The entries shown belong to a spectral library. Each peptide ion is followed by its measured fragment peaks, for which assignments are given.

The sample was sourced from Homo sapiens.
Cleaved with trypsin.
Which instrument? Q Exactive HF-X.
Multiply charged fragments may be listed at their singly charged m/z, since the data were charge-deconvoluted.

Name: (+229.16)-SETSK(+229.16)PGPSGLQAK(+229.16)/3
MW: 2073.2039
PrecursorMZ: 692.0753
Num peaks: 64
101.071 3 imm(Q)
102.055 2 imm(E)
110.071 8
136.076 4
155.081 2
159.092 2
159.133 2
171.076 2
175.119 4
176.160 2
188.071 5
188.160 3
205.097 2
210.025 7
212.041 2
226.082 2
230.170 36 cleaved tag
243.109 2
248.181 18
317.202 3 b1
376.276 22 y1
446.245 10 b2
447.314 4 y2
473.329 8
482.297 5
495.797 2
539.339 19
575.371 3 y3
577.285 3
593.282 2
651.350 3
658.323 3
659.877 4
668.383 8
671.430 4 y4-NH3
693.887 3 b10++
706.327 2
722.323 5
745.477 2 y5
750.427 3 b11++
773.437 2
779.413 2
796.443 2
814.457 3 b12++
833.451 2
835.463 3
929.561 3 y7
991.583 11 b5
1083.635 15 y9
1145.657 5 b7
1226.605 5
1274.716 3
1302.712 9
1319.732 17
1383.730 23
1401.781 2
1453.787 2
1481.782 7
1698.948 2 b13
1845.049 3
1899.070 4
1916.086 54
2056.190 4
2073.210 100
Confidence: near certain, 99%